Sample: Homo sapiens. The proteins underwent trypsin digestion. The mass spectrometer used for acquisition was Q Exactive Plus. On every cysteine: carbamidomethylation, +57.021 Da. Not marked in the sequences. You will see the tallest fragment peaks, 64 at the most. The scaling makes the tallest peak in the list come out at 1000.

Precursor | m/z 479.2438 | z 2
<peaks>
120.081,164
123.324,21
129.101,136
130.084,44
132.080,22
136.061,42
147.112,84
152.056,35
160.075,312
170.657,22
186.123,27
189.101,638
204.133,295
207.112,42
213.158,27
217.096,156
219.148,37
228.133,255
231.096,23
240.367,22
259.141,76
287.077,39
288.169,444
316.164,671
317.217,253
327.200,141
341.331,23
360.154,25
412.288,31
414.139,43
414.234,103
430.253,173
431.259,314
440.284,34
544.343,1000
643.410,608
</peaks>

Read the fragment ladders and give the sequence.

The precursor's neutral mass is 956.473 Da, given m/z 479.2438 and charge 2+.

From the C-terminus, the y series, with water plus one proton (19.018) as its origin:
y1 147.112: +128.094 = K
y2 204.133: +57.021 = G
y3 317.217: +113.084 = L/I
y4 431.259: +114.042 = N
y5 544.343: +113.084 = L/I
y6 643.410: +99.067 = V
The whole peptide (MH+) lies 314.07 above the last y ion, matching unidentified residues

Together the steps give <gap 314.07>VLNLGK, with each open stretch written as its mass. I and L are not distinguished.

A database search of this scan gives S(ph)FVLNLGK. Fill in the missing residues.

The gap of 314.07 is S(ph)F, calculated 314.067.
Its calculated mass is 956.473 Da, and the precursor gives 956.473.

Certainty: 0.99
Assignments: 147.112 [y1+] | 204.133 [y2+] | 317.217 [y3+] | 431.259 [y4+] | 544.343 [y5+] | 643.410 [y6+] | 414.139 [b3+] | 129.101 [y1-H2O+] | 130.084 [y1-NH3+] | 186.123 [y2-H2O+] | 414.234 [y4-NH3+] | 217.096 [b2-H3PO4+] | 316.164 [b3-H3PO4+] | 287.077 [a2+] | 430.253 [p-H3PO4++] | 213.158 [int(VL)] | 228.133 [int(LN)] | 327.200 [int(VLN)] | 440.284 [int(VLNL)] | 120.081 [immonium F]